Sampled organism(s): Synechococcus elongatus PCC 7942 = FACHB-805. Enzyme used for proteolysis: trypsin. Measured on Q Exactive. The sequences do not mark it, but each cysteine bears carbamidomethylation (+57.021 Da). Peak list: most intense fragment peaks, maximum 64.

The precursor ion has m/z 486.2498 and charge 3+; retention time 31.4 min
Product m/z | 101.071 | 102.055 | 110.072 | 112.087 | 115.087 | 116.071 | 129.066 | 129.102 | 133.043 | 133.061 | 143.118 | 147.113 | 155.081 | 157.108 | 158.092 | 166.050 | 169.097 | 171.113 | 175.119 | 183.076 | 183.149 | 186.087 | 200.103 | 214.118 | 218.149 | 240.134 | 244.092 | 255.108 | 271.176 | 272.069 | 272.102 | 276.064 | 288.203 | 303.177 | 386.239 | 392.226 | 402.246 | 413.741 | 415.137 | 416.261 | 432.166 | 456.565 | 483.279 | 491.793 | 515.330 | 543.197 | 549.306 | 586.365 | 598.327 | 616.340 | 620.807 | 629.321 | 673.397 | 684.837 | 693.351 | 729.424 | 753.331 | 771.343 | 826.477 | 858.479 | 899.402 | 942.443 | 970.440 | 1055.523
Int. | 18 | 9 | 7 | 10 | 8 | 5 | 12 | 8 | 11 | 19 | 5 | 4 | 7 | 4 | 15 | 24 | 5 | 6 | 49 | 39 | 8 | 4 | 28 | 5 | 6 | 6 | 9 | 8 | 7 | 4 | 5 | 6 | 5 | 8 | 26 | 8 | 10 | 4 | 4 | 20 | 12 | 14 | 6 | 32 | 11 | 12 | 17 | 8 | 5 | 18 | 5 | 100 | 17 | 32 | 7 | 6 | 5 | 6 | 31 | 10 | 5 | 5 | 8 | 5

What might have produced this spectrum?
1) AQCDRPLEAGAIR: 99%

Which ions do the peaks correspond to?
101.071 imm(Q) | 102.055 imm(E) | 112.087 imm(R-NH3) | 129.066 int. AG | 133.043 imm(C(cam)) | 157.108 y1-H2O+ | 158.092 y1-NH3+ | 175.119 y1+ | 183.076 b2-NH3+ | 200.103 b2+ | 271.176 y2-NH3+ | 276.064 int. CD | 288.203 y2+ | 413.741 y8++ | 416.261 y4+ | 432.166 int. CDR | 483.279 y9-NH3++ | 491.793 y9++ | 549.306 y10++ | 598.327 y6-H2O+ | 616.340 y6+ | 620.807 y11-NH3++ | 629.321 y11++ | 684.837 y12-NH3++ | 693.351 y12++ | 729.424 y7+ | 826.477 y8+ | 942.443 a8+ | 970.440 b8+

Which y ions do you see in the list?
y1, y2, y4, y6, y7, y8, y9, y10, y11 and y12.